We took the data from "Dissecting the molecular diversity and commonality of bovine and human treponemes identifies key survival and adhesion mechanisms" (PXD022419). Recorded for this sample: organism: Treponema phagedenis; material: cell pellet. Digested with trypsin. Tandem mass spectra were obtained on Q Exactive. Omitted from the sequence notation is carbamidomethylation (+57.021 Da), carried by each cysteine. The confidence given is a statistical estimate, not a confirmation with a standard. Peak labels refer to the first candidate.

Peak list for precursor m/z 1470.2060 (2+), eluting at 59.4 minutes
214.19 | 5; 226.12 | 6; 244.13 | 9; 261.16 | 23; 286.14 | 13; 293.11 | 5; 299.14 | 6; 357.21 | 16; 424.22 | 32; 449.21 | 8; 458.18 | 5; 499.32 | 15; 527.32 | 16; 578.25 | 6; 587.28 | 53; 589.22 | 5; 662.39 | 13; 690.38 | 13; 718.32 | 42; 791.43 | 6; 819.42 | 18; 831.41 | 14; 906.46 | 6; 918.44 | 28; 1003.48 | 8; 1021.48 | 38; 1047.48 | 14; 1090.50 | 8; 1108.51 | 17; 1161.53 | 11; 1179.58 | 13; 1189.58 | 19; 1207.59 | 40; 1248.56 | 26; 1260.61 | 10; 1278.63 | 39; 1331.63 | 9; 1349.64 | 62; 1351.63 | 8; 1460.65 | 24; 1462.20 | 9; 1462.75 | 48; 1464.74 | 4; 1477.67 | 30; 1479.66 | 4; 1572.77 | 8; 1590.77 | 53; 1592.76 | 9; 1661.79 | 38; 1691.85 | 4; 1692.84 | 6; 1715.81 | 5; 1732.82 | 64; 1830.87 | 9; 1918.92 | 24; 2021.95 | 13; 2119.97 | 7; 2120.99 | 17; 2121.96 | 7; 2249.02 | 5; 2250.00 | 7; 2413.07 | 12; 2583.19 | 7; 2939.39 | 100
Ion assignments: 214.19 is a2, 244.13 is y2-NH3, 261.16 is y2, 286.14 is int(IDG), 293.11 is int(YE), 357.21 is b3, 424.22 is y3, 449.21 is int(DGLY), 458.18 is int(MYY), 499.32 is a5, 527.32 is b5, 587.28 is y4, 662.39 is a6, 690.38 is b6, 718.32 is y5, 791.43 is a7, 819.42 is b7, 831.41 is y6, 906.46 is b8, 918.44 is y7, 1003.48 is b9-H2O, 1021.48 is b9, 1047.48 is y8, 1090.50 is b10-H2O, 1108.51 is b10, 1161.53 is y9, 1189.58 is b11-H2O, 1207.59 is b11, 1248.56 is y10, 1260.61 is b12-H2O, 1278.63 is b12, 1460.65 is y12-NH3, 1462.75 is b14, 1477.67 is y12, 1661.79 is y14, 1691.85 is b16, 1692.84 is b16 isotope, 1715.81 is y15-NH3, 1732.82 is y15, 1918.92 is y17, 2021.95 is b19, 2120.99 is y19, 2413.07 is y21, 2583.19 is y23, 2939.39 is p
Proposed sequence: KIDGLYESDSVAALQTSNESLMYYNK
Certainty: confident, 99%
Modified residues: none
Error: +2.3 ppm
Intensity explained: 80%
Bonds covered: 19 of 25
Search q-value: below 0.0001
Residues whose order the peaks leave open: K1-D3, G4-L5, A13-L14, Q15-T16, N25-K26